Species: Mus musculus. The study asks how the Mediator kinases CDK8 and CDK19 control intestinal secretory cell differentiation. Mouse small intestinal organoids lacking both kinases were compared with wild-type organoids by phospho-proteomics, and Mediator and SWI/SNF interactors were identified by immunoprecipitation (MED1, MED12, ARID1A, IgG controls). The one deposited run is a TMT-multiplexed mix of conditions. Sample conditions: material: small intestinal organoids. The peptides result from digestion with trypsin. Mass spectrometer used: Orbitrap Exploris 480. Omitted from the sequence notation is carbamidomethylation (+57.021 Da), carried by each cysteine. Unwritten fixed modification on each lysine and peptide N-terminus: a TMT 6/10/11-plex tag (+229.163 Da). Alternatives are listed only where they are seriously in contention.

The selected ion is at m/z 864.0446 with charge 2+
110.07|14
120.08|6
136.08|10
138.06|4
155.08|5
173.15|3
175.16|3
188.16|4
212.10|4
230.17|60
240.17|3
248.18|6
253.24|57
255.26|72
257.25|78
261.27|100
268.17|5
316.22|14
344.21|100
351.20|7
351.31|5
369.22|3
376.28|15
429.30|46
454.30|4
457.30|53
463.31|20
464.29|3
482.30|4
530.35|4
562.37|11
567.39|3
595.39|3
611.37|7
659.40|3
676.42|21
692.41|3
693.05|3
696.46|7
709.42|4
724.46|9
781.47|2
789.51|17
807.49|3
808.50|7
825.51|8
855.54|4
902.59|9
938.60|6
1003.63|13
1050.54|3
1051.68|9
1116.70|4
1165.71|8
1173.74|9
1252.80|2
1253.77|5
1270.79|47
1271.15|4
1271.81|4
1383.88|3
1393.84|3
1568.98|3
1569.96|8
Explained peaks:
| m/z | ion |
|---|---|
| 376.28 | y1 |
| 463.31 | y2 |
| 562.37 | y3 |
| 676.42 | y4 |
| 789.51 | y5 |
| 902.59 | y6 |
| 1003.63 | y7 |
| 1173.74 | y9 |
| 1270.79 | y10 |
| 1383.88 | y11 |
| 344.21 | b1 |
| 457.30 | b2 |
| 611.37 | b4 |
| 724.46 | b5 |
| 825.51 | b6 |
| 938.60 | b7 |
| 1051.68 | b8 |
| 1165.71 | b9 |
| 1252.80 | y10-H2O |
| 1253.77 | y10-NH3 |
| 807.49 | b6-H2O |
| 316.22 | a1 |
| 429.30 | a2 |
| 696.46 | a5 |
| 855.54 | prec-NH3++ |
| 155.08 | int PG |
| 268.17 | int IPG |
| 369.22 | int PGIT |
| 230.17 | cleaved tag |
Candidate sequences:
1. NIPGITLLNVSK, 99%
Modifications: only the fixed ones | Elemental formula: C73[13C]8H141N17[15N]2O21 | Calculated mass: 1726.0759 Da | Mass error: -0.7 ppm | Intensity explained: 54% | Cleavages seen: 11 of 11 | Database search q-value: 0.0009 | Source protein: Large ribosomal subunit protein uL4 (Rpl4, Q9D8E6) | Location: 223-234 | Species: Mus musculus | Order taken from the database: none